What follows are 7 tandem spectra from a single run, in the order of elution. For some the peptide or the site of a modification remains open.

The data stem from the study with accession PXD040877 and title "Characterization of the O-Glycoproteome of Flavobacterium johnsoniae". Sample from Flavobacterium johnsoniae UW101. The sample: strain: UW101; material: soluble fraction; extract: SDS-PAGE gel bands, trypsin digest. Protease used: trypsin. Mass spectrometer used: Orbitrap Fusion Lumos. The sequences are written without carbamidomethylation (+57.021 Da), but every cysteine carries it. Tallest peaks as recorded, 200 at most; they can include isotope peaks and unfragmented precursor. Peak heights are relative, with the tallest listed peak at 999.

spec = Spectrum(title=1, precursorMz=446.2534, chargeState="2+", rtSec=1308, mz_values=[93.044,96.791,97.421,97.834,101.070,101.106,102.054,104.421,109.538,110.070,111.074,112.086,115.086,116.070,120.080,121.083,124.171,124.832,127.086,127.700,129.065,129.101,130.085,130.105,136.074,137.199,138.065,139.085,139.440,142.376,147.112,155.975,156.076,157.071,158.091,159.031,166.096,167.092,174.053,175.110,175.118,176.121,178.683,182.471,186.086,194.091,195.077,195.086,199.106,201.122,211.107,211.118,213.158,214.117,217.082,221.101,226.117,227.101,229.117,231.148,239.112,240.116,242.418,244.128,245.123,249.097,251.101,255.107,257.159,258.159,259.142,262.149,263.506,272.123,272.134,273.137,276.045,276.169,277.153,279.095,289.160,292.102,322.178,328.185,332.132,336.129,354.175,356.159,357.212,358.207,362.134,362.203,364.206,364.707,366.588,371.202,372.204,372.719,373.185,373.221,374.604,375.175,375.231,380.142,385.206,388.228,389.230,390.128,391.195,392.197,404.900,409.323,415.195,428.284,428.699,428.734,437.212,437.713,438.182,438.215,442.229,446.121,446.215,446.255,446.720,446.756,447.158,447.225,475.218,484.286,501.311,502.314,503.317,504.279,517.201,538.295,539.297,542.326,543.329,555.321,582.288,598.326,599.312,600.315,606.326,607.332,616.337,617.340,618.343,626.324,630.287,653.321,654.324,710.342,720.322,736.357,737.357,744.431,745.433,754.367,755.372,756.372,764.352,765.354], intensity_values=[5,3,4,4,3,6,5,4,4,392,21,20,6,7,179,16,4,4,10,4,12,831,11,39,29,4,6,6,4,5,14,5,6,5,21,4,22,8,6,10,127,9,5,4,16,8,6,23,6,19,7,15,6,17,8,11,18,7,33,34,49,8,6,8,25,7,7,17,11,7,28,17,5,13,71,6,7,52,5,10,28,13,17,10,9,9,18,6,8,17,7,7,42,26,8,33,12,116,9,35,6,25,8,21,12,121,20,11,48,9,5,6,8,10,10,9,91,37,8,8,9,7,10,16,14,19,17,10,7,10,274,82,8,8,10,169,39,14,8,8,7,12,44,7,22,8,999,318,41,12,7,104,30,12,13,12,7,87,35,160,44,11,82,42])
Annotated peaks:
616.34  y5
617.34  y5 13C
501.31  y4
120.08  imm(F)
175.12  y1
388.23  y3
372.72  y6++
744.43  y6
502.31  y4 13C
272.13  y2-NH3
276.17  b2
391.20  b3
599.31  y5-NH3
364.21  y6-NH3++
618.34  y5 13C2
373.22  y6++ 13C
745.43  y6 13C
229.12  int DI
371.20  y3-NH3
259.14  b2-NH3
289.16  y2
364.71  y6-NH3++ 13C
158.09  y1-NH3
389.23  y3 13C
112.09  imm(R-NH3)
201.12  int DI-CO
214.12  int VN
121.08  imm(F) 13C
446.26  p++
372.20  y3-NH3 13C
598.33  y5-H2O
484.29  y4-NH3
328.19  int DIV
373.19  b3-H2O
176.12  y1 13C
392.20  b3 13C
442.23  int DIVN
357.21  int KDI
244.13  b4-NH3++
503.32  y4 13C2
504.28  b4
600.32  y5-NH3 13C
258.16  b2-H2O
101.11  imm(K)
213.16  int IV
273.14  y2-NH3 13C
Best match: FKDIVNR
Probability: 99%
Theoretical neutral mass: 890.4974 Da
Mass error: -5.8 ppm
Share of listed intensity explained: 50%
Protein match: histidine kinase (Fjoh_3820, A5FD80)
Location: 3-9
Order taken from the database: none

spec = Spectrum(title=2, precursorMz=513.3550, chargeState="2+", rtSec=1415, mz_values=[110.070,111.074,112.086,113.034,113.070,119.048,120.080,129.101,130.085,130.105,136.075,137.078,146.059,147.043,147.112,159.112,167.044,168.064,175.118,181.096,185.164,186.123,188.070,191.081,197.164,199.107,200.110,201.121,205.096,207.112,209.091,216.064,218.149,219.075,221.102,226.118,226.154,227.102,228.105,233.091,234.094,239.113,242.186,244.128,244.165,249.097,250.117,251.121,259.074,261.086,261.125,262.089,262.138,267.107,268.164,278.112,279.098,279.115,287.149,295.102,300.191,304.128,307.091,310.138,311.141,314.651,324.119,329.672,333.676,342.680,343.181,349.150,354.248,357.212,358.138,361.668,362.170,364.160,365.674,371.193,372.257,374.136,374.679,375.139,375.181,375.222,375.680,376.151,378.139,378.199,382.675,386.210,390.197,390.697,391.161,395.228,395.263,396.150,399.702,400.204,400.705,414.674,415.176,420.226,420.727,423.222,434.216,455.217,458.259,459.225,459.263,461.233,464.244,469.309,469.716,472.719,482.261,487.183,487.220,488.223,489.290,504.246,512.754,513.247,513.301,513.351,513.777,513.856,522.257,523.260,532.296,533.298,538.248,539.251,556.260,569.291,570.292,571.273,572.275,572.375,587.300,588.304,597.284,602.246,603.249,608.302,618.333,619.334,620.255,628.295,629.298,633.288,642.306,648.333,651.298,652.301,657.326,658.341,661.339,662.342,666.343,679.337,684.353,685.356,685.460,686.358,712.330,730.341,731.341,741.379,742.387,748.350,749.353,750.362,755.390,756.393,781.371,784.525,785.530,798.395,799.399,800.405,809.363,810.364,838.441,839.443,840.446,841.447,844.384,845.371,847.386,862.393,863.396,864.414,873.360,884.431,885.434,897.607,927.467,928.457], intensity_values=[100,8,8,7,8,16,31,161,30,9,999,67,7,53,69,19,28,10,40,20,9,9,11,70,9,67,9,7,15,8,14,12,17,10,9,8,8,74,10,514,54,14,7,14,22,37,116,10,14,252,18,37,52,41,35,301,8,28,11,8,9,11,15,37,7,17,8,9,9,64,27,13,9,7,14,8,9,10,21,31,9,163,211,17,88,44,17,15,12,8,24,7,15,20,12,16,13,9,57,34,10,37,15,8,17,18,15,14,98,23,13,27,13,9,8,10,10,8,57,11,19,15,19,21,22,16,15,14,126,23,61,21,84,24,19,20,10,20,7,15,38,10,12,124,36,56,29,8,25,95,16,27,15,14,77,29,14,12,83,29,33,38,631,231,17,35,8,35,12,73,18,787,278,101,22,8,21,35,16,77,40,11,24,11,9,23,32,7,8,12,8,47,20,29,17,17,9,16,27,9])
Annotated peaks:
129.10  y1-H2O
147.11  y1
784.53  y7
130.09  y1-NH3
244.17  y2
685.46  y6
897.61  y8
513.35  p++
785.53  y7 13C
572.38  y5
513.86  p++ 13C
130.11  y1-H2O 13C
372.26  y3
354.25  y3-H2O
226.15  y2-H2O
242.19  b2
Best match: KLVLSIKPK
Probability: 90%
Theoretical neutral mass: 1024.7009 Da
Mass error: -5.3 ppm
Share of listed intensity explained: 5%
Protein match: Ribonuclease, Rne/Rng family (Fjoh_1532, A5FJP9)
Location: 204-212
Order taken from the database: S5-I6
Further peaks fit a co-eluting peptide: YNPEM(+15.99)LDK, charge 2, m/z 513.23; its peaks: y2 262.14, b2 278.11, y3 375.22, y4 522.26, y5 651.30, y6 748.35, y7 862.39

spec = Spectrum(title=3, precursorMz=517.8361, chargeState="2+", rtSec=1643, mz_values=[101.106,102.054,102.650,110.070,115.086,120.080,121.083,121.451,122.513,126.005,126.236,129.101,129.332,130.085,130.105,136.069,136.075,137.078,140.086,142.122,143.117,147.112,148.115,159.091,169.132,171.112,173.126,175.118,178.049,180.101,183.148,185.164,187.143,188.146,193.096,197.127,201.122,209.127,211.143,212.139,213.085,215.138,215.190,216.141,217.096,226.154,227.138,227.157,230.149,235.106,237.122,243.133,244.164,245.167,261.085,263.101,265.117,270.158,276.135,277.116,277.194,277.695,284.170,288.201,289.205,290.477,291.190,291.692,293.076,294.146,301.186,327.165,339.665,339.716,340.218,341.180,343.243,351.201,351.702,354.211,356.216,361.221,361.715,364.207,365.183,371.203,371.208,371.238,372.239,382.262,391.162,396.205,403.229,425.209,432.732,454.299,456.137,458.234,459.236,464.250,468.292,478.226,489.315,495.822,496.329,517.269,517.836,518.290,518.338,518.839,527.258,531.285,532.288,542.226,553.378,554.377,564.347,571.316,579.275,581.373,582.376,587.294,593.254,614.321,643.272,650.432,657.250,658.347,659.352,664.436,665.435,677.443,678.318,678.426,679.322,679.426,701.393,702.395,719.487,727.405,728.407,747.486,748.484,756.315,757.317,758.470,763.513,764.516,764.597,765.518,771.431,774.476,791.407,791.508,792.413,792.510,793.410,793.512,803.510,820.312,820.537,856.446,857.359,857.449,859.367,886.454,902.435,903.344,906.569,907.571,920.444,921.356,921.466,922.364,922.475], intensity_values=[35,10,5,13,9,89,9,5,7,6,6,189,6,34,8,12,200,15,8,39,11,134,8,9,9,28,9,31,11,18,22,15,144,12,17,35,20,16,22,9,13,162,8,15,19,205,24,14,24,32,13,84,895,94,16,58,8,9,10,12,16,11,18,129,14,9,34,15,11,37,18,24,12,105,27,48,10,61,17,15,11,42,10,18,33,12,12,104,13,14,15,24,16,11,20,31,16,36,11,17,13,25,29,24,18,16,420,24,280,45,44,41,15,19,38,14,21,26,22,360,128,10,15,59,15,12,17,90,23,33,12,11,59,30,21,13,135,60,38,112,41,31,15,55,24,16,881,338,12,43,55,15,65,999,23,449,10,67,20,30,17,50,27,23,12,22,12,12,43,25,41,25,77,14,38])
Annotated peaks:
791.51  b7
244.16  y2
763.51  a7
792.51  b7 13C
517.84  p++
581.37  b5
764.52  a7 13C
518.34  p++ 13C
226.15  y2-H2O
129.10  y1-H2O
215.14  b2
187.14  a2
147.11  y1
582.38  b5 13C
339.72  b6++
371.24  b3
245.17  y2 13C
793.51  b7 13C2
518.84  p++ 13C2
765.52  a7 13C2
553.38  a5
101.11  imm(K)
197.13  b2-H2O
130.09  y1-NH3
291.19  b5++
664.44  y6
454.30  y4
678.43  b6
340.22  b6++ 13C
227.14  y2-NH3
183.15  int PL-CO
211.14  int PL
564.35  b5-NH3
803.51  y7-NH3
820.54  y7
216.14  b2 13C
354.21  b3-NH3
774.48  b7-NH3
291.69  b5++ 13C
227.16  y2-H2O 13C
554.38  a5 13C
468.29  b4
372.24  b3 13C
679.43  b6 13C
188.15  a2 13C
665.44  y6 13C
650.43  a6
343.24  a3
148.12  y1 13C
130.11  y1-H2O 13C
Best match: TLRPLPLPK
Probability: 99%
Theoretical neutral mass: 1033.6648 Da
Mass error: -6.9 ppm
Share of listed intensity explained: 66%
Protein match: Lysine--tRNA ligase (lysS, A5FIL3)
Location: 135-143
Order taken from the database: T1-L2

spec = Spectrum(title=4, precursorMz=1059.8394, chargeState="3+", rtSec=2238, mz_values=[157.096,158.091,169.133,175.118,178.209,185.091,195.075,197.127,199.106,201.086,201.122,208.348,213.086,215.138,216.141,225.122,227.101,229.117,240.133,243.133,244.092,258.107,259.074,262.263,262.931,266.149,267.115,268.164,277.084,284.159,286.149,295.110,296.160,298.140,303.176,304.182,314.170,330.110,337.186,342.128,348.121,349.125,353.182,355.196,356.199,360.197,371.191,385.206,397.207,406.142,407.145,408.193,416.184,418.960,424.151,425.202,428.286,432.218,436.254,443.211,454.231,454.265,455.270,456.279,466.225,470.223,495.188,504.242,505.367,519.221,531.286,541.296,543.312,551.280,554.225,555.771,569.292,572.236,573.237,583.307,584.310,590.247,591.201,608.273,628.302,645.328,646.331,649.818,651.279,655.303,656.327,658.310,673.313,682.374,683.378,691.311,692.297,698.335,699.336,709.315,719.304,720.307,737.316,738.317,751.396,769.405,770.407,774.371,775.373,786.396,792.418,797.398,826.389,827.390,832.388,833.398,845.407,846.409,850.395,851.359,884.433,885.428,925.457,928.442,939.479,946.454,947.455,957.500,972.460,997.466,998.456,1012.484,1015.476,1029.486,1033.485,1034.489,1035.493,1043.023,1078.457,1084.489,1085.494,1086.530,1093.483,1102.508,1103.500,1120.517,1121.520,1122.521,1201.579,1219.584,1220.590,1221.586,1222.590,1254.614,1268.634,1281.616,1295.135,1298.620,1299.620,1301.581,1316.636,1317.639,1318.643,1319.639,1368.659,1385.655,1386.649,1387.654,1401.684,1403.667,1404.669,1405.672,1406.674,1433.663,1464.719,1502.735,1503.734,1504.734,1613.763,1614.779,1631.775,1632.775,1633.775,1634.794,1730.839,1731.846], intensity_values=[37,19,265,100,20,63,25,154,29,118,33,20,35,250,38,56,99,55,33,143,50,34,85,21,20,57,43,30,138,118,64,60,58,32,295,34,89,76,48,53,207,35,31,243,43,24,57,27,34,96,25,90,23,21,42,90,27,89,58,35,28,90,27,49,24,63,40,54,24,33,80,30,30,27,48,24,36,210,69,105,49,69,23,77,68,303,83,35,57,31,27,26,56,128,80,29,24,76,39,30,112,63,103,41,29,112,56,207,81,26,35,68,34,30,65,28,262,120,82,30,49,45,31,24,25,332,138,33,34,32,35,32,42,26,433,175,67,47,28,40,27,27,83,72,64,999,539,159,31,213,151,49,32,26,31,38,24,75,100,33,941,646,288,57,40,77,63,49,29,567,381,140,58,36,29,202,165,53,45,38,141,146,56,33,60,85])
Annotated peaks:
1120.52  y10
1316.64  y12
1317.64  y12 13C
1403.67  y13
1121.52  y10 13C
1033.49  y9
1404.67  y13 13C
946.45  y8
645.33  y5
303.18  y2
1318.64  y12 13C2
169.13  int PV-CO
845.41  y7
215.14  a2
355.20  int PEK
1219.58  y11
572.24  b5-H2O
348.12  int AEM(+15.99)
774.37  y6
1502.74  y14
1034.49  y9 13C
1503.73  y14 13C
1122.52  y10 13C2
197.13  int PV
1220.59  y11 13C
1632.78  y15 13C
243.13  b2
1631.78  y15
1405.67  y13 13C2
277.08  int EM(+15.99)
947.46  y8 13C
682.37  int PEKVEV
846.41  y7 13C
284.16  int VSP
201.09  int AE
719.30  b6-H2O
583.31  int PEKVE
737.32  b6
175.12  y1
1299.62  y12-NH3
227.10  int PE
406.14  int EM(+15.99)F-H2O
408.19  int M(+15.99)FL
425.20  b4-H2O
454.27  int PEKV
314.17  b3
432.22  y3
259.07  int EM(+15.99)-H2O
1731.85  y16 13C
1093.48  b9
646.33  y5 13C
850.40  b7
775.37  y6 13C
683.38  int PEKVEV 13C
531.29  y4
1385.66  y13-H2O
330.11  int AEM(+15.99)-H2O
1298.62  y12-H2O
1102.51  y10-H2O
573.24  b5-H2O 13C
590.25  b5
628.30  y5-NH3
1035.49  y9 13C2
832.39  b7-H2O
286.15  y2-NH3
1386.65  y13-H2O 13C
185.09  int SP
470.22  int DPEK
720.31  b6-H2O 13C
1730.84  y16
295.11  int M(+15.99)F
1406.67  y13 13C3
296.16  b3-H2O
1319.64  y12 13C3
266.15  y4++
371.19  int SPVS
225.12  b2-H2O
673.31  b6-CH4SO
1633.78  y15 13C2
229.12  int VE
504.24  int FLQD
342.13  int DPE
1504.73  y14 13C2
244.09  int QD
1221.59  y11 13C2
456.28  int KVEV
584.31  int PEKVE 13C
1387.65  y13-H2O 13C2
337.19  int PEK-H2O
1043.02  y19++
1613.76  y15-H2O
267.12  int M(+15.99)F-CO
356.20  int PEK 13C
1015.48  y9-H2O
424.15  int EM(+15.99)F
738.32  b6 13C
495.19  int AEM(+15.99)F
1614.78  y15-H2O 13C
216.14  a2 13C
157.10  int SP-CO
349.13  int AEM(+15.99) 13C
443.21  b4
649.82  y12-H2O++
213.09  int DP
258.11  int EQ
304.18  y2 13C
201.12  int VE-CO
1222.59  y11 13C3
1201.58  y11-H2O
709.32  a6
199.11  int PE-CO
454.23  int LQDP
833.40  b7-H2O 13C
455.27  int PEKV 13C
1029.49  b9-CH4SO
786.40  b7-CH4SO
407.15  int EM(+15.99)F-H2O 13C
928.44  y8-H2O
158.09  y1-NH3
Best match: ELAEM(+15.99)FLQDPEKVEVSPVSSTAENVEQR
Probability: 99%
Theoretical neutral mass: 3176.5183 Da
Mass error: -6.9 ppm
Share of listed intensity explained: 86%
Protein match: DEAD-box ATP-dependent RNA helicase RhpA (Fjoh_4573, A5FB52)
Location: 196-223
Order taken from the database: E1-L2, Q8-D9, P10-K12

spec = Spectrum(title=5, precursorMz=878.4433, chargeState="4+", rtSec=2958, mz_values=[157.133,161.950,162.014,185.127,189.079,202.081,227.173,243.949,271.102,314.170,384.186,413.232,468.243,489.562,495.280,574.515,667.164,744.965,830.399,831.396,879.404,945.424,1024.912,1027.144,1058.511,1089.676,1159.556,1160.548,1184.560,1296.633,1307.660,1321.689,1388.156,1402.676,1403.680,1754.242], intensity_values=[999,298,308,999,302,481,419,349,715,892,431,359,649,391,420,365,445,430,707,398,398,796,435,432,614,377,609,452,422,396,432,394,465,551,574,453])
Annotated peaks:
157.13  a2
185.13  b2
314.17  int LEA
945.42  y8
830.40  y7
468.24  y4
1058.51  y9
1159.56  y10
1403.68  y12 13C
1402.68  y12
831.40  y7 13C
Best match: LASNSLLEALVFAHQASENIDKTIDSFQFSSK
Probability: 60%
Runners-up: anything else [40%]

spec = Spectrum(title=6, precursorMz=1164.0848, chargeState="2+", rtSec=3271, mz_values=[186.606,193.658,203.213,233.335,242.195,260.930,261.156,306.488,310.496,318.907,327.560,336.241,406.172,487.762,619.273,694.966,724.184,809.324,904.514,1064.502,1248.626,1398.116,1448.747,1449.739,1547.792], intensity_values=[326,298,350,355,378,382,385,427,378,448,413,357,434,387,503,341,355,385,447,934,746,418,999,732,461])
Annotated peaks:
1448.75  b13
1064.50  y9
1248.63  y11
1449.74  b13 13C
619.27  y5
1547.79  y14
406.17  b3
Best match: QNYINFVSLAIANLFSENNR
Probability: 90%
Theoretical neutral mass: 2326.1706 Da
Mass error: -6.7 ppm
Share of listed intensity explained: 41%
Protein match: Peptidase family S33 (Fjoh_0693, A5FM35)
Location: 140-159
Order taken from the database: Q1-Y3, I4-F6, V7-L9, A10-I11, A12-N13, L14-F15, S16-R20

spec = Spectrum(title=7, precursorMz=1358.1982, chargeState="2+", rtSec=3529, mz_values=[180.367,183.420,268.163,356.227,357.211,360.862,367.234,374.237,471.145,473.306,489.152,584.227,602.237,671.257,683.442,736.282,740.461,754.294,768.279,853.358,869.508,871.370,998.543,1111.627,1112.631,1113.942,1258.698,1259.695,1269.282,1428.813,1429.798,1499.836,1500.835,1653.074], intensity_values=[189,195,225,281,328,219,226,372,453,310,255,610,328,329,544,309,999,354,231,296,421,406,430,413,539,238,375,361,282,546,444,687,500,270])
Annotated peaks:
740.46  y7
1499.84  y14
584.23  b7-H2O
1428.81  y13
683.44  y6
1112.63  y10 13C
1500.84  y14 13C
471.15  b6-H2O
998.54  y9
869.51  y8
1111.63  y10
871.37  b10-H2O
1258.70  y11
374.24  y3
1259.70  y11 13C
671.26  b8-H2O
357.21  y3-NH3
602.24  b7
473.31  y4
356.23  y3-H2O
489.15  b6
367.23  int GPIV
268.16  int GPI
Best match: DDGGGSLSTVVDIAGLFIEEGPIVQVK
Probability: 90%
Theoretical neutral mass: 2714.4014 Da
Mass error: -7.2 ppm
Share of listed intensity explained: 77%
Protein match: Carboxyl-terminal processing peptidase-1 (Fjoh_1430, A5FK03)
Location: 422-448
Order taken from the database: D1-S6, S8-I13, G15-L16, P22-I23, Q25-K27